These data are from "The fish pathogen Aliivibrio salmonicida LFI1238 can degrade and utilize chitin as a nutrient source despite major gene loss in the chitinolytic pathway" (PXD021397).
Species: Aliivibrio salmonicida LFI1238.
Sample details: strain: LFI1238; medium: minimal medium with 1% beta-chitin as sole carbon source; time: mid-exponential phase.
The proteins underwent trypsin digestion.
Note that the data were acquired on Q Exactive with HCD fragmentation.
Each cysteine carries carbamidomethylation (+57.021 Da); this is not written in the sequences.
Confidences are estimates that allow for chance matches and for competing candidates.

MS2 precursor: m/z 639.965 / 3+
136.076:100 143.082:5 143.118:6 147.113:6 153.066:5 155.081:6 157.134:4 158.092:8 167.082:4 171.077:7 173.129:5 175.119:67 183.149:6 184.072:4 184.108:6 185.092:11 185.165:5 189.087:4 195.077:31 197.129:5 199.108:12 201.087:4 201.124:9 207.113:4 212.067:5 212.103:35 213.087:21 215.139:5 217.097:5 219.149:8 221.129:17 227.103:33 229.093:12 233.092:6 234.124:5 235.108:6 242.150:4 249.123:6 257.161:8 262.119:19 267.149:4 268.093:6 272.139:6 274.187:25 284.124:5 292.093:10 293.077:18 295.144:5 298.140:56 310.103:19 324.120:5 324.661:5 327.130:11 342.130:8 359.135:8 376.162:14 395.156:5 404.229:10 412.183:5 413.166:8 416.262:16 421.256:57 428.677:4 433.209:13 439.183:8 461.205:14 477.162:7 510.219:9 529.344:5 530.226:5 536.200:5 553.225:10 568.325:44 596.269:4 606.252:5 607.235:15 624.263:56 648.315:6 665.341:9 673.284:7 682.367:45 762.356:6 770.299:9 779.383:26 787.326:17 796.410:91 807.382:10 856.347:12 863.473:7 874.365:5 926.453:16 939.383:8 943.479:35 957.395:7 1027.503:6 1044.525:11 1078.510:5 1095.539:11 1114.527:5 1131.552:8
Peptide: NPDPEAYSTFNNFFVR
Probability: 99%
Alternative assignments: n/a
Modifications: none | Calculated monoisotopic mass: 1916.8693 Da | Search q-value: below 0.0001 | Protein: Phosphatidylserine decarboxylase proenzyme (psd, B6EMR5) | Position in protein: 54-69 | Protein's organism: Aliivibrio salmonicida
Assigned peaks:
imm(Y) 136.076
y1-NH3 158.092
internal ST-H2O 171.077
y1 175.119
a2 184.108
internal PD-CO 185.092
internal ST 189.087
b2-NH3 195.077
internal PE-CO 199.108
internal EA 201.087
internal AY-CO 207.113
b2 212.103
internal PD 213.087
internal TF-CO 221.129
internal PE 227.103
internal NN 229.093
internal FN-CO 234.124
internal AY 235.108
internal TF 249.123
y2-NH3 257.161
internal FN 262.119
internal FF-CO 267.149
y2 274.187
internal FF 295.144
internal PEA 298.140
b3-NH3 310.103
internal DPE-H2O 324.120
b3 327.130
internal DPE 342.130
internal FNN 376.162
y3-NH3 404.229
internal DPEA 413.166
y3 421.256
internal PDPE 439.183
internal PEAY 461.205
internal PDPEA 510.219
b5-NH3 536.200
b5 553.225
y4 568.325
a6 596.269
b6-H2O 606.252
b6-NH3 607.235
b6 624.263
y5-NH3 665.341
internal PDPEAY 673.284
y5 682.367
b7-NH3 770.299
y6-NH3 779.383
b7 787.326
y6 796.410
b8-H2O 856.347
b8 874.365
y7-NH3 926.453
y7 943.479
b9-H2O 957.395
y8-NH3 1027.503
y8 1044.525
y9-NH3 1114.527
y9 1131.552